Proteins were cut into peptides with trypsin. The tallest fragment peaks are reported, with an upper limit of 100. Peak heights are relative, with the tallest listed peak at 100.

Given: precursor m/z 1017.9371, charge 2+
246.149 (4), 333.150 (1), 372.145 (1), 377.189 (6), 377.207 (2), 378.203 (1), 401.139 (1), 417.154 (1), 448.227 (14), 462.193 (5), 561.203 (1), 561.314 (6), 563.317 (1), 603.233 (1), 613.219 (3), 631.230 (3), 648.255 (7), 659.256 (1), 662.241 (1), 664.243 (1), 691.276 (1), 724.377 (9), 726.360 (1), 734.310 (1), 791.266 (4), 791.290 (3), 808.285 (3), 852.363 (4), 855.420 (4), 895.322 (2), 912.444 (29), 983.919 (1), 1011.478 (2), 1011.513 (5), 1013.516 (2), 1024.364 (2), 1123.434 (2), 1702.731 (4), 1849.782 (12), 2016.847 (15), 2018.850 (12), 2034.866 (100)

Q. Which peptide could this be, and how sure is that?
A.
#1 ANFEGEC[+57.0215]SEVGMYLAMAR	99%

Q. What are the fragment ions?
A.
y3: 377.189
y4: 448.227
y5: 561.314
y6: 724.377
y7: 855.420
y8: 912.444
y9: 1011.513
y15: 1702.731
y16: 1849.782
b3: 333.150
b4: 462.193
b6: 648.255
b7: 808.285
b8: 895.322
b9: 1024.364
b10: 1123.434
b6-NH3: 631.230
b7-NH3: 791.266
parent: 2034.866

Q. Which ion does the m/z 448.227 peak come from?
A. The peak at m/z 448.227 is y4: the last 4 residues (AMAR), charge 1+.